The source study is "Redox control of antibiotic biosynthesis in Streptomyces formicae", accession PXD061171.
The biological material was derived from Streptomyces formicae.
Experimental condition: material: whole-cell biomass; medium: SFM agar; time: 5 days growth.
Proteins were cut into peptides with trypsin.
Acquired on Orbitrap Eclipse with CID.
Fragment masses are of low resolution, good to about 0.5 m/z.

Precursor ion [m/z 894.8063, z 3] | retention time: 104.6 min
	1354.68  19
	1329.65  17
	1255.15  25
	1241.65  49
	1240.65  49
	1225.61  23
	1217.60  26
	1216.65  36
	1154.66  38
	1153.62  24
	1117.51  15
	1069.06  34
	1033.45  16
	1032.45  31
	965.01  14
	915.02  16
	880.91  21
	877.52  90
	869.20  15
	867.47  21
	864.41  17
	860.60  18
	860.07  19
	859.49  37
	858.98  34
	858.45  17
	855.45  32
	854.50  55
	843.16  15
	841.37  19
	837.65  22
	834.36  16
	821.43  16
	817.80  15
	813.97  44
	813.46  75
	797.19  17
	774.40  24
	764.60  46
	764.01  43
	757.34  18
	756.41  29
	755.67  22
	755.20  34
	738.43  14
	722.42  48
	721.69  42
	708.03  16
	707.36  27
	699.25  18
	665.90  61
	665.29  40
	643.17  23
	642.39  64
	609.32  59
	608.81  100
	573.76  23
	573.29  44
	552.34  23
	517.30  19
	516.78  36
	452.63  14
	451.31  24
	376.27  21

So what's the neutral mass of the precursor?
(m/z − 1.00728) × 3 = 2681.397 Da.

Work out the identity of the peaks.
376.27: b1
642.39: y5
699.25: y19 3+
738.43: y6-NH3
774.40: b5
813.97: b13-H2O 2+
854.50: y7
855.45: y7 iso1
858.45: b14 2+
915.02: b15 2+
965.01: b16 2+
1032.45: b7
1033.45: b7 iso1
1153.62: y10
1216.65: b9
1217.60: b9 iso1
1240.65: y11
1255.15: b21 2+
1329.65: b10

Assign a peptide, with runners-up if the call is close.
(tmtpro)-APDGEEELALLSDAIVLGC(cam)LHR (0.99)

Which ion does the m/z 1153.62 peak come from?
The annotation at m/z 1153.62 is y10, which stands for the last 10 residues (DAIVLGCLHR), charge 1+.

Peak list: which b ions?
b1, b5, b7, b9, b10, b14, b15, b16 and b21.

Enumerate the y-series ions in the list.
y5, y7, y10, y11 and y19.